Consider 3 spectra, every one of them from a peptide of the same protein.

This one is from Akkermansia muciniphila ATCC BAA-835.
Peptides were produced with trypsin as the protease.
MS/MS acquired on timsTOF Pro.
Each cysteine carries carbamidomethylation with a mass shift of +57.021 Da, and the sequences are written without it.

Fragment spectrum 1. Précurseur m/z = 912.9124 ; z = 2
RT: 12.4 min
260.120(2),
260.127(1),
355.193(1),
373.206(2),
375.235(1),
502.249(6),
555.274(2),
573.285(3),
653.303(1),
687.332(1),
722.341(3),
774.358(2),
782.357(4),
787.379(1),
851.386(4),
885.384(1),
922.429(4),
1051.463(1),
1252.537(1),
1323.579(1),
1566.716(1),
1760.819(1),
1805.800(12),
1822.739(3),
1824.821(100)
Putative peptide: TGTLEANSEAEAM[Oxidation]ESIR
Confidence: 0.99
Fragment matches:
  260.127 b3
  355.193 b4-H2O
  373.206 b4
  375.235 y3
  502.249 b5
  555.274 b6-H2O
  573.285 b6
  653.303 y12-H2O²⁺
  687.332 b7
  722.341 y6
  774.358 b8
  851.386 y7
  885.384 b9-H2O
  922.429 y8
  1051.463 y9
  1252.537 y11
  1323.579 y12
  1824.821 parent

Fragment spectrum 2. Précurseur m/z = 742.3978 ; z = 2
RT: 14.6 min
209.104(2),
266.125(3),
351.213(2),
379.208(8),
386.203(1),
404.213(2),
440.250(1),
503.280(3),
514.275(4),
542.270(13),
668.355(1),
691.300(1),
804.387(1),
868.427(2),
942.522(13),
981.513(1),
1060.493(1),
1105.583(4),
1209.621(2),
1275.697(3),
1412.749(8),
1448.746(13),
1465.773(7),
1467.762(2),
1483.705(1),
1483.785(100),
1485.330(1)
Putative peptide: AHGLYPTQIVEAGK
Confidence: 0.99
Fragment matches:
  209.104 b2
  266.125 b3
  351.213 a4
  379.208 b4
  386.203 y4-H2O
  404.213 y4
  440.250 internal-PTQI
  503.280 y5
  514.275 a5
  542.270 b5
  668.355 internal-PTQIVE
  868.427 b8
  942.522 y9
  981.513 b9
  1105.583 y10
  1209.621 b11
  1275.697 y12
  1412.749 y13
  1483.785 parent

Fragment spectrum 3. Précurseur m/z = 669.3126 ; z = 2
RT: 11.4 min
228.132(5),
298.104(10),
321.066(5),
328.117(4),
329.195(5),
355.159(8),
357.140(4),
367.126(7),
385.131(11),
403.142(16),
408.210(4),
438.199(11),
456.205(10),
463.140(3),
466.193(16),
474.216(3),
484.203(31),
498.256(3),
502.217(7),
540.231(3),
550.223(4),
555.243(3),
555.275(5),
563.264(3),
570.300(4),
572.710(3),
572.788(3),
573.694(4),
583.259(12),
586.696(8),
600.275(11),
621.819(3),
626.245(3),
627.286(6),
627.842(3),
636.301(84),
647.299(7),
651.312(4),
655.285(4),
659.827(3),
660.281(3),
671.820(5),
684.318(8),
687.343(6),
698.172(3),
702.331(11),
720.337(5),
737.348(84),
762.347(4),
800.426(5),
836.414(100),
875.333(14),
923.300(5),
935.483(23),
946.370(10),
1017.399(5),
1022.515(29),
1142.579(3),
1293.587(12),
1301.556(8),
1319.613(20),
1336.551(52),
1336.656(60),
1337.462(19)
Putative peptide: EGESVVTPMSSSK
Confidence: 0.99
Fragment matches:
  298.104 b3-H2O
  385.131 b4-H2O
  403.142 b4
  408.210 y4
  474.216 a5
  484.203 b5-H2O
  502.217 b5
  636.301 y6
  684.318 b7-H2O
  702.331 b7
  737.348 y7
  836.414 y8
  935.483 y9
  1022.515 y10

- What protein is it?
  Type II secretion system protein (Amuc_1584, B2ULL7).

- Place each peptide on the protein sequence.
  TGTLEANSEAEAMESIR (17-33), AHGLYPTQIVEAGK (34-47), EGESVVTPMSSSK (334-346).

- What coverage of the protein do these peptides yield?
  They cover 44 of 422 residues (10%).